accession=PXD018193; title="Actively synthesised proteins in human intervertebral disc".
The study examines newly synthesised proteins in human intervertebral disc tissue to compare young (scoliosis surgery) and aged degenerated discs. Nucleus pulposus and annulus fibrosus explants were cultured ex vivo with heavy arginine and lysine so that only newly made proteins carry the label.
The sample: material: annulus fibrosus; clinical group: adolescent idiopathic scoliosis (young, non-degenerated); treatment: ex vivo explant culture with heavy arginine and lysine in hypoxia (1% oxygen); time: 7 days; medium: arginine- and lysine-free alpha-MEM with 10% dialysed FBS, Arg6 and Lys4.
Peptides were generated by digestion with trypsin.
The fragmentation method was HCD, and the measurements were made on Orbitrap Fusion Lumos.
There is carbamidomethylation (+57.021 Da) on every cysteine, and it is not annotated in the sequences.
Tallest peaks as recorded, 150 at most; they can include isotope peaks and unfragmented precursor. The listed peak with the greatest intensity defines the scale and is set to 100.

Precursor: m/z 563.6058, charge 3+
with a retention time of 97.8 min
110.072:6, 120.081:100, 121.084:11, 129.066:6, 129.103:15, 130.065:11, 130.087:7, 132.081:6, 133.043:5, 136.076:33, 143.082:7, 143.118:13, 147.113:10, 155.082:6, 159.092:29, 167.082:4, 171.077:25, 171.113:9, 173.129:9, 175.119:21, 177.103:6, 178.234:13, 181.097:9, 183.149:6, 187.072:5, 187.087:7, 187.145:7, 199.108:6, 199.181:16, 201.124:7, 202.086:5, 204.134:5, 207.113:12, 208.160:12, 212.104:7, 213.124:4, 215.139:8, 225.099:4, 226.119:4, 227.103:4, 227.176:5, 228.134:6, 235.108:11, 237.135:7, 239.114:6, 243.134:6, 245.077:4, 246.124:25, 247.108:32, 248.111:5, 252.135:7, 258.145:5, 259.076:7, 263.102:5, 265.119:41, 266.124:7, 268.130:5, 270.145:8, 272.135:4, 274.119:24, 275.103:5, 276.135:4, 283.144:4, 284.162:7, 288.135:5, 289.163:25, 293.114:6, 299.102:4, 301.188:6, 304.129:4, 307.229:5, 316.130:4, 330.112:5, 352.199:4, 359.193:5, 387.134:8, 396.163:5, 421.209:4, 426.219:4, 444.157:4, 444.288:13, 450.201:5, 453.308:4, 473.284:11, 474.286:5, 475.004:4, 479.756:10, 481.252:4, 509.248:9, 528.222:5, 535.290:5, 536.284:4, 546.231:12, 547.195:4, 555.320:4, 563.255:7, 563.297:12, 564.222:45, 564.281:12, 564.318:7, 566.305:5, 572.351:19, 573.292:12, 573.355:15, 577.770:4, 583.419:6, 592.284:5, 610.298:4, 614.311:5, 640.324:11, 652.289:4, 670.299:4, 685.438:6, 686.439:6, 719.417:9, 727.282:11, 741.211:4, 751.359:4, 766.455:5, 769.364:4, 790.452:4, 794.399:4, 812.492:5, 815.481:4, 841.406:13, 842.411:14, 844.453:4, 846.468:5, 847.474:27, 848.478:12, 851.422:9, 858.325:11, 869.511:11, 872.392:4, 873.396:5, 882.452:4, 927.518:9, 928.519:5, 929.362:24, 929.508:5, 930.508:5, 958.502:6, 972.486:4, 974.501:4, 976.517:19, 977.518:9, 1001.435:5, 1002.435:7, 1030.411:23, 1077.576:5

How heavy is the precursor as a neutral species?
1687.796 Da; that is (m/z − 1.00728) times 3.

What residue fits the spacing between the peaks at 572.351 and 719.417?
Peak-to-peak difference 147.066; matches phenylalanine (F), residue mass 147.068.

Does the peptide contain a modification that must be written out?
Yes, it carries a SILAC label on K14.

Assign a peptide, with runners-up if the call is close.
EYFSWEGAFQHVGK[+4.0251]
Probability correct: 0.99

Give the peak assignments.
y2 208.16
y3 307.23
y4 444.29
y5 572.35
y6 719.42
y7 790.45
y8 847.47
y9 976.52
b2 293.11
y5-NH3 555.32
y9-H2O 958.50
y9-H2O^2 479.76
y10-NH3^2 573.29
b2-H2O 275.10
a2 265.12
int(GAF) 276.14
imm(H) 110.07
imm(F) 120.08
imm(Y) 136.08
imm(W) 159.09
imm(F) 13C 121.08
a2 13C 266.12
y5 13C 573.36
y8 13C 848.48
y9 13C 977.52

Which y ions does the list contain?
y2, y3, y4, y5, y6, y7, y8 and y9.